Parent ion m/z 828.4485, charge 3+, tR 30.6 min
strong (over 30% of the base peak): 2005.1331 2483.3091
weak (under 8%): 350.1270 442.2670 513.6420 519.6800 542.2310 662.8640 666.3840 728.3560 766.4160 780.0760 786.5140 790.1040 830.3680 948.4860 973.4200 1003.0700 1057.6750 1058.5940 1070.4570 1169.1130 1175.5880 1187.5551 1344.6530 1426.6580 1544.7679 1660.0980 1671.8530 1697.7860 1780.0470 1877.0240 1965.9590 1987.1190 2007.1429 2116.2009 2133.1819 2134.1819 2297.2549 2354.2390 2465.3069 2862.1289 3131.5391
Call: DAYEPEISRLHDSLAIERKIK
Conf.: strong
Also possible: none close
Mods: none
Theoretical neutral mass: 2482.3180 Da
Bonds covered: 7 of 20
Protein: Signal peptidase complex subunit 2 (SPCS2, Q15005)
Location: 206-226
Neutral mass: 2482.324 Da
Residues the ladder does not order: P5-D12, S13-A15, I16-I20
Peak assignments: 786.5140 -> y6, 1057.6750 -> y9, 2005.1331 -> y17, 1003.0700 -> y17^2+, 2134.1819 -> y18, 2297.2549 -> y19, 766.4160 -> y19^3+, 790.1040 -> y20^3+, 350.1270 -> b3, 1426.6580 -> b12, 1697.7860 -> b15, 1169.1130 -> b20^2+, 1987.1190 -> y17-18, 2116.2009 -> y18-18, 1058.5940 -> y18-18^2+, 2483.3091 -> p

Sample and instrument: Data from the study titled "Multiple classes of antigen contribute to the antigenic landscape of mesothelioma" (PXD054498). Material from Homo sapiens was analysed. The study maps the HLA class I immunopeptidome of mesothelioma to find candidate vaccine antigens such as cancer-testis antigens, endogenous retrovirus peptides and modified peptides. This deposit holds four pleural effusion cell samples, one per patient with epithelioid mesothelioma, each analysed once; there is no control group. Sample conditions: material: pleural effusion cells; clinical group: epithelioid malignant pleural mesothelioma; extract: HLA class I peptides (W6/32 immunoprecipitation). Enzyme field: none; sample not digested. The data come from Bruker Daltonics timsTOF series.